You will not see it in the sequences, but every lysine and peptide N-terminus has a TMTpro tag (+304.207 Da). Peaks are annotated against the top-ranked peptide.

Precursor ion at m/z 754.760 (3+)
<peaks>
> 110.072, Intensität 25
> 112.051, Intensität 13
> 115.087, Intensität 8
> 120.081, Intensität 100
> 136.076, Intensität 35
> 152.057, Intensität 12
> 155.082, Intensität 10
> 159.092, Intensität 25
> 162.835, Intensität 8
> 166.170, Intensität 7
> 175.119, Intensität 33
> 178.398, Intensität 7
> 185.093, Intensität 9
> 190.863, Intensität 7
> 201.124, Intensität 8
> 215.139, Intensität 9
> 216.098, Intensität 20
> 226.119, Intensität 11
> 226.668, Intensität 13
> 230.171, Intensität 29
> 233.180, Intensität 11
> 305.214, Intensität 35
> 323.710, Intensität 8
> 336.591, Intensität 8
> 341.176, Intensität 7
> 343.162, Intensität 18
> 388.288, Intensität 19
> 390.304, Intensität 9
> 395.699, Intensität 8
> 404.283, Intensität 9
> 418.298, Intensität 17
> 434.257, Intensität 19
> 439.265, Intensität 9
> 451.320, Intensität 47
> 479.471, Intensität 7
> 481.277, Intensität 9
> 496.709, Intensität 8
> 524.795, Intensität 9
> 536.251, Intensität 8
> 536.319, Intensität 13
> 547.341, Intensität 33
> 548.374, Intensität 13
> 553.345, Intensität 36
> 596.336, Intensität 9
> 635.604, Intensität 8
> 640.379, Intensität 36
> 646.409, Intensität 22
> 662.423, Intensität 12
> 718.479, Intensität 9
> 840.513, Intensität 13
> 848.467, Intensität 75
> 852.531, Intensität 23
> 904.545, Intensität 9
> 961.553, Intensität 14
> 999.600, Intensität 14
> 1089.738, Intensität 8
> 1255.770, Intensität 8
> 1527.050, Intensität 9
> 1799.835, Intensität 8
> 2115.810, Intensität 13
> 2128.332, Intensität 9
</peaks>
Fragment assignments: 175.119: y1 | 553.345: y5 | 640.379: y6 | 852.531: y8 | 999.600: y9 | 434.257: b1 | 547.341: b2 | 646.409: b3 | 848.467: b5 | 961.553: b6 | 439.265: y4-NH3 | 536.319: y5-NH3 | 185.093: internal SP | 201.124: internal LS | 216.098: internal SQ | 120.081: imm F | 305.214: cleaved tag
Rank 1: ELVSDLSSQFVISPPALR (0.99)
Elemental formula: C96[13C]7H169N23[15N]2O31
Matched intensity: 48%
Bonds covered: 10 of 17
From protein: Protein ELYS (AHCTF1, Q8WYP5)
Residues: 2142-2159
Taxon: Homo sapiens
Precursor neutral mass: 2261.258 Da

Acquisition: Organism: Homo sapiens. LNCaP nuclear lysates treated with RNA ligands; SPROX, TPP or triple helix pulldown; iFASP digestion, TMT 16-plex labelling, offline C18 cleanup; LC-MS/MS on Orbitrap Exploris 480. Conditions of this sample: strain: LNCaP; material: nuclear lysate. Digested with trypsin. Note that the data were acquired on Orbitrap Exploris 480 with HCD fragmentation.